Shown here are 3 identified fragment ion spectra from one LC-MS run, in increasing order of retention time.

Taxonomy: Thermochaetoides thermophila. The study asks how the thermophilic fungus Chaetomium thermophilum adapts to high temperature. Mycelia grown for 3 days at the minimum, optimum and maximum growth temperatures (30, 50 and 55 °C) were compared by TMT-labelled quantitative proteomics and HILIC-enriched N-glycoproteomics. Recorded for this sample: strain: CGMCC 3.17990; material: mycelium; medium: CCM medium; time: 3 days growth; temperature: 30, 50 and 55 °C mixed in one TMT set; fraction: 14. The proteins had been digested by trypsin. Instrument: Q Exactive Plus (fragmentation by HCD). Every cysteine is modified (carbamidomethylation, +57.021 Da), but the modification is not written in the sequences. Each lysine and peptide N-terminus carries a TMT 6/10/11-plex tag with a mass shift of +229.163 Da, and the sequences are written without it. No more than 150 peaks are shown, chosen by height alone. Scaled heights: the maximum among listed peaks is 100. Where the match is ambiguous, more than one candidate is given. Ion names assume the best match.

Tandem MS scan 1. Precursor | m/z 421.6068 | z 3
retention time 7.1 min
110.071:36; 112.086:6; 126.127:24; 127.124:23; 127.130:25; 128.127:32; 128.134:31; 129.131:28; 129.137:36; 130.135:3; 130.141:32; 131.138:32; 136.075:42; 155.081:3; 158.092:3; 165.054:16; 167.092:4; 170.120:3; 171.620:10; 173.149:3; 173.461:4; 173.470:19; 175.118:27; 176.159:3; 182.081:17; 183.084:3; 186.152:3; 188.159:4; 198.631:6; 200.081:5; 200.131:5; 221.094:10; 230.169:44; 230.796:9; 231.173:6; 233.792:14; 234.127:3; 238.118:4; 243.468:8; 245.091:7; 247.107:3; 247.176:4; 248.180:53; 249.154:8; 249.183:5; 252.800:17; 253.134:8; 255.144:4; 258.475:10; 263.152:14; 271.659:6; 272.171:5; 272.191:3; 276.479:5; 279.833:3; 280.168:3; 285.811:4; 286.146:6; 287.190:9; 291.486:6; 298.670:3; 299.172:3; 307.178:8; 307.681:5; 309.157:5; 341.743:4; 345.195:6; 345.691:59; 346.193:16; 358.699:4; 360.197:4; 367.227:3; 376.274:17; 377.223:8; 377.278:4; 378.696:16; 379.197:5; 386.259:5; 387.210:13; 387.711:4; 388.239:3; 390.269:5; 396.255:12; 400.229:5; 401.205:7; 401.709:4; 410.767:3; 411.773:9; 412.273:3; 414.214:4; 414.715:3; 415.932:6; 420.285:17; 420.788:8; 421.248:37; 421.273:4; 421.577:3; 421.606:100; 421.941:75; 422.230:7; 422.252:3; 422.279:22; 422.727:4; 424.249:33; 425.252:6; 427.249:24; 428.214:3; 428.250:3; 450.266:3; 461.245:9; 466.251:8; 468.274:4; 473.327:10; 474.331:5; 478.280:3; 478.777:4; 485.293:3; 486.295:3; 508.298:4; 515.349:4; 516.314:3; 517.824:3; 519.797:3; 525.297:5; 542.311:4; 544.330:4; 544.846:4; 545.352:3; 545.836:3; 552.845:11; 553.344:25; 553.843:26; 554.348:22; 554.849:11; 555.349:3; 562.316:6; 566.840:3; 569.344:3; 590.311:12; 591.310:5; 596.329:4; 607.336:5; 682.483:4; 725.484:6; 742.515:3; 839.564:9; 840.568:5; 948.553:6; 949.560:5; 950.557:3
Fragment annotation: y1 175.118; y4 742.515; y5 839.564; b1 287.190; b2 424.249; b6++ 544.846; y1-NH3 158.092; y2-NH3 515.349; y4-NH3 725.484; y5-NH3++ 411.773; a2 396.255; precursor-NH3+++ 415.932; precursor+++ 421.606; Imm-H 110.071; Imm-R-NH3 112.086; cleaved tag 230.169; tag reporter 126.127; tag reporter 127.124; tag reporter 127.130; tag reporter 128.127; tag reporter 128.134; tag reporter 129.131; tag reporter 129.137; tag reporter 130.135; tag reporter 130.141; tag reporter 131.138; cleaved tag iso1 231.173; y5-NH3++ iso1 412.273; precursor+++ iso1 421.941; precursor+++ iso2 422.279; b2 iso1 425.252; b6++ iso1 545.352; y5 iso1 840.568
Proposed sequence: GHPPLKR
Est. probability: 90%
Also possible: -
Formula: C52[13C]8H101N15[15N]2O12
Mass error: -3.1 ppm
Source protein: Uncharacterized protein (CTHT_0014160, G0S1M7)
Residues: 318-324
Residues whose order the peaks leave open: P4-K6

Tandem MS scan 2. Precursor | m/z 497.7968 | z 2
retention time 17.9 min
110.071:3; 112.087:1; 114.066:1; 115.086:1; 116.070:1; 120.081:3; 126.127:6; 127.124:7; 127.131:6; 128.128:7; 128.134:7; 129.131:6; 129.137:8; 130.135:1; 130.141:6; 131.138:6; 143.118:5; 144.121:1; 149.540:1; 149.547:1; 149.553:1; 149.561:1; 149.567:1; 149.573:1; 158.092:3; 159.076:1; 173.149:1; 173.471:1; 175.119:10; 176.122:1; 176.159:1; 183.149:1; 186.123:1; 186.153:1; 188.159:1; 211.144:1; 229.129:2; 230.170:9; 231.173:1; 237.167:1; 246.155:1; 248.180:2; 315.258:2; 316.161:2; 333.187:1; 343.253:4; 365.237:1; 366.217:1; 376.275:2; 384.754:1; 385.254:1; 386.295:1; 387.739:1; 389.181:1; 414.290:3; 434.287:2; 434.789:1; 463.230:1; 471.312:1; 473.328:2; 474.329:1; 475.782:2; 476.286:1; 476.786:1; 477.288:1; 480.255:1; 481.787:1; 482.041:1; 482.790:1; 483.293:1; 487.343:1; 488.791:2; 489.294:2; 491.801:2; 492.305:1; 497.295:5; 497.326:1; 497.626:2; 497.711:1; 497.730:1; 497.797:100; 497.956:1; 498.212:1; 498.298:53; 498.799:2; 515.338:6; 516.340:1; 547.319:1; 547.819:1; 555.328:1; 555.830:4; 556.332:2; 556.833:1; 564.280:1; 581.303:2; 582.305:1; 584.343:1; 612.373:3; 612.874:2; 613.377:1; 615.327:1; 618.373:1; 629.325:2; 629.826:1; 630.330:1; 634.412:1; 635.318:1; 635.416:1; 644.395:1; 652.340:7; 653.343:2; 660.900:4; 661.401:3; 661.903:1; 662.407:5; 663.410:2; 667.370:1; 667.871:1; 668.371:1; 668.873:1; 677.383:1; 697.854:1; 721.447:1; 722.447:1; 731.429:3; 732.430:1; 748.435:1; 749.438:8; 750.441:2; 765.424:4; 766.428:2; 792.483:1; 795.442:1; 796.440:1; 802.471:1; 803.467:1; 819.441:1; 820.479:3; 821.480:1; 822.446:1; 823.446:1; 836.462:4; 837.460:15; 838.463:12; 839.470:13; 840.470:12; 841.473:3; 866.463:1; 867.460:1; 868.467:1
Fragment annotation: y1 175.119; y2 246.155; y3 333.187; y4 480.255; y5 581.303; y6 652.340; b1 343.253; b2 414.290; b3 515.338; b4 662.407; b5 749.438; b6 820.479; y1-NH3 158.092; y2-NH3 229.129; y3-NH3 316.161; y4-NH3 463.230; y5-NH3 564.280; y6-NH3 635.318; b4-H2O 644.395; b5-H2O 731.429; b6-H2O 802.471; a1 315.258; a2 386.295; a3 487.343; a4 634.412; a5 721.447; a6 792.483; precursor-H2O++ 488.791; precursor++ 497.797; Imm-R-NH3 112.087; Imm-F 120.081; cleaved tag 230.170; tag reporter 126.127; tag reporter 127.124; tag reporter 127.131; tag reporter 128.128; tag reporter 128.134; tag reporter 129.131; tag reporter 129.137; tag reporter 130.135; tag reporter 130.141; tag reporter 131.138; y1 iso1 176.122; cleaved tag iso1 231.173; precursor-H2O++ iso1 489.294; precursor++ iso1 498.298; precursor++ iso2 498.799; b3 iso1 516.340; y5 iso1 582.305; a4 iso1 635.416; y6 iso1 653.343; b4 iso1 663.410; a5 iso1 722.447; b5-H2O iso1 732.430; b5 iso1 750.441; b6-H2O iso1 803.467; b6 iso1 821.480
Proposed sequence: LATFSAR
Est. probability: 99%
Also possible: -
Formula: C42[13C]4H76N11[15N]O12
Mass error: -2.0 ppm
Source protein: mRNA 3'-end-processing protein RNA14 (CTHT_0016880, G0S2D8)
Residues: 763-769
Residues whose order the peaks leave open: none

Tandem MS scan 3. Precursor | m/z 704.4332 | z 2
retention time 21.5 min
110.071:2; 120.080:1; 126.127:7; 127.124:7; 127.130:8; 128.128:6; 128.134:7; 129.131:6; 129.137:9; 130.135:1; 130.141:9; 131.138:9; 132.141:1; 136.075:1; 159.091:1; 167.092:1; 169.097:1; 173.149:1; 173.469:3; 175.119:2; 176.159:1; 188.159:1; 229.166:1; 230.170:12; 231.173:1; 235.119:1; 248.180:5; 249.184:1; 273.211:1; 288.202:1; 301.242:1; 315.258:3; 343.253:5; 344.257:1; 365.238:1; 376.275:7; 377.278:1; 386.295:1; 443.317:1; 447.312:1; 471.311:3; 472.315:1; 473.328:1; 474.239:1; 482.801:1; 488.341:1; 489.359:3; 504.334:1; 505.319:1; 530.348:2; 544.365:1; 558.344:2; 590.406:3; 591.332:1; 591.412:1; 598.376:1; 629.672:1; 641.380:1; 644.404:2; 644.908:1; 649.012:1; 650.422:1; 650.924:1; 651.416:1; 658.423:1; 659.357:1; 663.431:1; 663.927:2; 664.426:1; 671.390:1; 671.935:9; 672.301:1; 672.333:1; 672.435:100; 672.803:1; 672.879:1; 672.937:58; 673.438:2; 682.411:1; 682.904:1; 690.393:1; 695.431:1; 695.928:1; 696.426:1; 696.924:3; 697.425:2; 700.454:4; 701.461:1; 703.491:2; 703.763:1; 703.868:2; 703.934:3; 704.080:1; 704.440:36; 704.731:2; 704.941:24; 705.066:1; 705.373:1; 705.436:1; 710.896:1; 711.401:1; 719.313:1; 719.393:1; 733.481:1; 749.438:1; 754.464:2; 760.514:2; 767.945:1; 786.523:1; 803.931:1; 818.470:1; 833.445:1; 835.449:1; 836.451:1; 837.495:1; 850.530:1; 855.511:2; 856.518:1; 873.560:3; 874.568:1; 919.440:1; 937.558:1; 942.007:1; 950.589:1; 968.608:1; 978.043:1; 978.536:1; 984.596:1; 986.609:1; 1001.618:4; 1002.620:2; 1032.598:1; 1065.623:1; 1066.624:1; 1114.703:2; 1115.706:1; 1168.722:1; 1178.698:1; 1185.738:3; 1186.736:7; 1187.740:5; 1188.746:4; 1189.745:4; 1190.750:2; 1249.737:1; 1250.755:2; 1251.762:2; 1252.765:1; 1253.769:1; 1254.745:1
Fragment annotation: y1 376.275; y2 489.359; y3 590.406; y5 850.530; y6 937.558; y7 1065.623; b1 343.253; b2 471.311; b3 558.344; b5 818.470; b7 1032.598; y5-CH4SO 786.523; y6-CH4SO 873.560; y7-CH4SO 1001.618; b4-CH4SO 641.380; b5-CH4SO 754.464; b6-CH4SO 855.511; a1 315.258; a2 443.317; a3 530.348; precursor-CH4SO++ 672.435; precursor-H2O++ 695.431; cleaved tag 230.170; tag reporter 126.127; tag reporter 127.124; tag reporter 127.130; tag reporter 128.128; tag reporter 128.134; tag reporter 129.131; tag reporter 129.137; tag reporter 130.135; tag reporter 130.141; tag reporter 131.138; tag reporter iso1 132.141; cleaved tag iso1 231.173; b1 iso1 344.257; y1 iso1 377.278; b2 iso1 472.315; y3 iso1 591.412; precursor-CH4SO++ iso1 672.937; precursor-CH4SO++ iso2 673.438; precursor-H2O++ iso1 695.928; precursor-H2O++ iso2 696.426; b6-CH4SO iso1 856.518; y6-CH4SO iso1 874.568; y7-CH4SO iso1 1002.620; y7 iso1 1066.624
Proposed sequence: LQSM(ox)ITLK
Est. probability: 90%
Also possible: -
Formula: C57[13C]8H116N12[15N]2O17S
Mass error: -3.8 ppm
Source protein: Peptide hydrolase (CTHT_0000910, G0RYX4)
Residues: 37-44
Residues whose order the peaks leave open: M4-I5